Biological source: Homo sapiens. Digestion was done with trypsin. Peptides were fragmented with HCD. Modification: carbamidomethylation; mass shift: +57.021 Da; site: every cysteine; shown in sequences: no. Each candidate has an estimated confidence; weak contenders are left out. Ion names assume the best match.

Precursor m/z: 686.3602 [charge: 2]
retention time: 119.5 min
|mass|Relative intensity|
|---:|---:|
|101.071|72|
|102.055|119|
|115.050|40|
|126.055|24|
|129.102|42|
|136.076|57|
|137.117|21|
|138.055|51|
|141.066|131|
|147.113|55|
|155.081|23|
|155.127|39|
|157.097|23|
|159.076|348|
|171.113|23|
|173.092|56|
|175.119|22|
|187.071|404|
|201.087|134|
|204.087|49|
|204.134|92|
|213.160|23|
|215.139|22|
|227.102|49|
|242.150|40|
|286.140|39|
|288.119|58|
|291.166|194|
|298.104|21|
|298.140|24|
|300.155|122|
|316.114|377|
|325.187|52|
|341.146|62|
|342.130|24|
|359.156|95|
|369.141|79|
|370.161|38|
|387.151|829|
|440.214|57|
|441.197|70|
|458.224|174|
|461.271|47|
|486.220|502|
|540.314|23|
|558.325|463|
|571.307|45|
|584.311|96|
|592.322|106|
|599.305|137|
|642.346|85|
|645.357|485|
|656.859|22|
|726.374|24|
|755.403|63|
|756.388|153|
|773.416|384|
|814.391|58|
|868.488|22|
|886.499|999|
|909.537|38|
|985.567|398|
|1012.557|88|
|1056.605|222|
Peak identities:
ion	m/z
y1	147.113
y2	204.134
y3	291.166
y5	461.271
y6	558.325
y7	645.357
y8	773.416
y9	886.499
y10	985.567
y11	1056.605
b2	187.071
b3	316.114
b4	387.151
b5	486.220
b6	599.305
b8	814.391
y1-H2O	129.102
y6-H2O	540.314
y8-H2O	755.403
y8-NH3	756.388
y9-H2O	868.488
b3-H2O	298.104
b4-H2O	369.141
a2	159.076
a3	288.119
a4	359.156
a5	458.224
a6	571.307
internal PG	155.081
internal AV	171.113
internal AE-CO	173.092
internal AE	201.087
internal VL	213.160
internal LQ	242.150
internal EAV	300.155
Q immonium	101.071
E immonium	102.055
Candidate peptides:
#1 N[+0.9840]AEAVLQSPGLSGK - very high, 99%
Molecular formula: C58H98N16O22
Theoretical neutral mass: 1370.7042 Da
Mass error: +1.2 ppm
Intensity explained: 85%
Source protein: Protein flightless-1 homolog (FLII, Q13045)
Species: Homo sapiens
Observed mass: 1370.706 Da